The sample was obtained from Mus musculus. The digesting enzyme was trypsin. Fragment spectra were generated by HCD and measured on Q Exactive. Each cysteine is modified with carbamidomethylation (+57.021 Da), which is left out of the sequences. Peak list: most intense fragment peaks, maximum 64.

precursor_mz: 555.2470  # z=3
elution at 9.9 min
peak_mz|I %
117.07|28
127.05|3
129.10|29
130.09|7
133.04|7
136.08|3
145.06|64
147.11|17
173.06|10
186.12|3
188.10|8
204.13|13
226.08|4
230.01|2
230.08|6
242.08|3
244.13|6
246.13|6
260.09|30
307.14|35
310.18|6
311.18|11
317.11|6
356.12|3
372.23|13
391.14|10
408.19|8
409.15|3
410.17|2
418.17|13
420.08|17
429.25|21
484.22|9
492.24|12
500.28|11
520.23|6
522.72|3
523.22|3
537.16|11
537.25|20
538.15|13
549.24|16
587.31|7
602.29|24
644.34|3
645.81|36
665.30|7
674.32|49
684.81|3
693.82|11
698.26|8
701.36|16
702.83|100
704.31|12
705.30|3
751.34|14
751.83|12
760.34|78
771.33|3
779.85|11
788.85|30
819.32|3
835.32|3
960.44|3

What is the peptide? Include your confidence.
SGDGGSSRSGDGGSAGPAGK (secure)

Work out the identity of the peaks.
a2 (117.07), b2-H2O (127.05), y1-H2O (129.10), y1-NH3 (130.09), b2 (145.06), y1 (147.11), int(GD) (173.06), y2-H2O (186.12), y2 (204.13), int(GDG) (230.08), b3-H2O (242.08), b3 (260.09), b4 (317.11), b5-H2O (356.12), y4 (372.23), y5 (429.25), y6 (500.28), parent-H2O^3 (549.24), y7 (587.31), y14^2 (602.29), y15^2 (645.81), y16^2 (674.32), y17-H2O^2 (693.82), y9 (701.36), y17^2 (702.83), y18-H2O^2 (751.34), y18-NH3^2 (751.83), y18^2 (760.34), y19-H2O^2 (779.85), y19^2 (788.85), y12 (960.44)

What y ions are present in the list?
y1, y2, y4, y5, y6, y7, y9, y12, y14, y15, y16, y17, y18 and y19.

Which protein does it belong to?
Protein CDV3 (Cdv3, Q4VAA2), residues 82 to 101.

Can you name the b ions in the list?
b2, b3 and b4.